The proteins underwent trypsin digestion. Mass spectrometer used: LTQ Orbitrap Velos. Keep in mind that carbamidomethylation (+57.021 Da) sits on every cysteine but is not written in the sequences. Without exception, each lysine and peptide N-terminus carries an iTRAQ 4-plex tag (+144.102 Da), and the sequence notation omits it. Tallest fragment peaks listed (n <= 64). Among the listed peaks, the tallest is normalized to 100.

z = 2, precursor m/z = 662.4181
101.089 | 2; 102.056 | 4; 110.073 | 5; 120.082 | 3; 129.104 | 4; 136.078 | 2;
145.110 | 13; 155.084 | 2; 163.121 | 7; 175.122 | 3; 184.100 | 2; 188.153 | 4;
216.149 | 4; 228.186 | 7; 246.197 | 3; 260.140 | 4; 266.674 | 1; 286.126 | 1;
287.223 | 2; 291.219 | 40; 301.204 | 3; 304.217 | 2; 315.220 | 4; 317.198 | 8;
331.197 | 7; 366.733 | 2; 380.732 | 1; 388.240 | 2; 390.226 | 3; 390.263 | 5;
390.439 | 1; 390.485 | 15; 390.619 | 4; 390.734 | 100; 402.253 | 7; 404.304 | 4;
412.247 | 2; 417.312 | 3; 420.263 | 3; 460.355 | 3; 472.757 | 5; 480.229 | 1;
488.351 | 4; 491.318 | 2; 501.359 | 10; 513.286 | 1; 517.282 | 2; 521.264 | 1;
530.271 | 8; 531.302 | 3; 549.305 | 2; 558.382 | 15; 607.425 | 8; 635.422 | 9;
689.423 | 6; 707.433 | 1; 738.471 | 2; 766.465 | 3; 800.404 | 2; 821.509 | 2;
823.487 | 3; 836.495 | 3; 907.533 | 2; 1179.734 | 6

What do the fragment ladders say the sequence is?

Precursor m/z 662.4181, charge 2+, neutral mass 1322.822 Da.

y series, read from the C-terminus, starting from water plus a proton (19.018):
y1 291.219: +272.201 = K(+144.10)
y2 404.304: +113.085 = L/I
y3 501.359: +97.055 = P
y4 558.382: +57.023 = G
y5 689.423: +131.041 = M
y6 836.495: +147.072 = F
y7 907.533: +71.038 = A
Taking the last y ion from MH+ leaves 416.30 = K(+144.10) with the terminal +144.10

The b series goes from the N-terminus, and its starting value is a proton (1.007):
b1 417.312: +416.305 = K(+144.10) with the terminal +144.10
b2 488.351: +71.039 = A
b3 635.422: +147.071 = F
b4 766.465: +131.043 = M
b5 823.487: +57.022 = G
(MH+ - H2O) less the final b ion: 482.33 = unidentified residues

The match is KAFMGPLK (calculated mass 1322.811 Da). These steps cannot tell L from I.

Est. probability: 0.99
Annotated peaks: imm F (120.082); whole tag (145.110); int MGP (286.126); y1 (291.219); y2 (404.304); b5^2 (412.247); b1 (417.312); a2 (460.355); b2 (488.351); y3 (501.359); y4 (558.382); a3 (607.425); b3 (635.422); y5 (689.423); a4 (738.471); b4 (766.465); b5 (823.487); y6 (836.495); y7 (907.533)